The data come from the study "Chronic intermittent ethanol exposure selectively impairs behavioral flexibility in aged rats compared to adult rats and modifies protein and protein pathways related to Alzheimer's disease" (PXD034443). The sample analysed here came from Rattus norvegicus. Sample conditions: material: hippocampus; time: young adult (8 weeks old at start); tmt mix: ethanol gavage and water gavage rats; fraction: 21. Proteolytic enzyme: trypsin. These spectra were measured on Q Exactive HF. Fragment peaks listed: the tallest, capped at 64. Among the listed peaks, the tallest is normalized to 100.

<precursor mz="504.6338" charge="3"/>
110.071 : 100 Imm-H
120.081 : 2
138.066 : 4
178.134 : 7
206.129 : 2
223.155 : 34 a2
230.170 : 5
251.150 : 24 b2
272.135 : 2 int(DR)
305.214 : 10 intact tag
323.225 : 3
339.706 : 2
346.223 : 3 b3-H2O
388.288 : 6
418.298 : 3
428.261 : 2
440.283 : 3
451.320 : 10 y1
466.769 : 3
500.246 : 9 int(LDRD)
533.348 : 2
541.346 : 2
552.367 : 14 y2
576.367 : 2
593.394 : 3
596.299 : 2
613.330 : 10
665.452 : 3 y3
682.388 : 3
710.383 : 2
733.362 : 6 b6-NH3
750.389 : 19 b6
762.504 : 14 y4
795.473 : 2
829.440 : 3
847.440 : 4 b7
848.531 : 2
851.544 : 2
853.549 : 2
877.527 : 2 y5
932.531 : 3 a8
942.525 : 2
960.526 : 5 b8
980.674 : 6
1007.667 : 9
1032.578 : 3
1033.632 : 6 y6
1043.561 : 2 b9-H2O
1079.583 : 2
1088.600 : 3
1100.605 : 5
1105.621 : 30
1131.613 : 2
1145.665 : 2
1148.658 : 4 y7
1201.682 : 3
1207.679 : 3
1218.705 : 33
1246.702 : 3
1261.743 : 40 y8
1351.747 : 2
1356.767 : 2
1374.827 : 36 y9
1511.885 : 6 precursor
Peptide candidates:
#1 HLLDRDPLTK[+304.2071] [0.99]
Modified residues: a TMTpro tag on K10
Molecular formula: C61[13C]7H115N17[15N]2O19
Matched intensity: 66%
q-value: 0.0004
Measured neutral mass: 1510.880 Da
Order not fixed by the main ion series: none